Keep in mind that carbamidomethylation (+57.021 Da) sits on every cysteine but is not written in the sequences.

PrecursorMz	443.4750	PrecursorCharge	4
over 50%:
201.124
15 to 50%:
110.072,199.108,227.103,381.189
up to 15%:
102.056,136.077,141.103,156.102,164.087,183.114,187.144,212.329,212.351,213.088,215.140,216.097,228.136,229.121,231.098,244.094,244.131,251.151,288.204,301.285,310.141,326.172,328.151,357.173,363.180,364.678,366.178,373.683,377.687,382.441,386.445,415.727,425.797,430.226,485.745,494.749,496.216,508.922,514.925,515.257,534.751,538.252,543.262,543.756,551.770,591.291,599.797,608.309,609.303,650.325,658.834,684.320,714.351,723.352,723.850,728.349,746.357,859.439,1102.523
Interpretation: DLPETLNELHLDHN(-nh3)K, 0.70; alternatively anything else, 0.30
Neutral mass: 1769.871 Da
Assigned peaks: 244.131 = y2, 381.189 = y3, 496.216 = y4, 609.303 = y5, 746.357 = y6, 373.683 = y6++, 859.439 = y7, 430.226 = y7++, 494.749 = y8++, 1102.523 = y9, 551.770 = y9++, 608.309 = y10++, 658.834 = y11++, 723.352 = y12++, 514.925 = y13+++, 386.445 = y13++++, 229.121 = b2, 326.172 = b3, 227.103 = y2-NH3, 363.180 = y3-H2O, 591.291 = y5-H2O, 728.349 = y6-H2O, 364.678 = y6-H2O++, 485.745 = y8-H2O++, 543.262 = y9-NH3++, 599.797 = y10-NH3++, 650.325 = y11-NH3++, 714.351 = y12-H2O++, 538.252 = b5-H2O, 201.124 = a2, 187.144 = internal TL-CO, 213.088 = internal ET-H2O, 215.140 = internal TL, 216.097 = internal NE-CO, 228.136 = internal LN, 231.098 = internal ET, 244.094 = internal NE, 251.151 = internal LH, 310.141 = internal PET-H2O, 328.151 = internal PET, 366.178 = internal HLD, 684.320 = internal PETLNE, 102.056 = imm E, 110.072 = imm H, 515.257 = y13+++ 13C, 723.850 = y12++ 13C

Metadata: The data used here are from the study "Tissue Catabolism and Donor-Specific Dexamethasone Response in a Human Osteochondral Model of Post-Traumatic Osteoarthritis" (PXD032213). The sample was sourced from Homo sapiens. Sample details: material: articular cartilage; clinical group: normal (Collins grade 0-1); treatment: no treatment; time: 21 days culture; medium: low-glucose phenol red-free DMEM. The digest was prepared with trypsin. Fragment spectra were generated by HCD and measured on Q Exactive HF-X.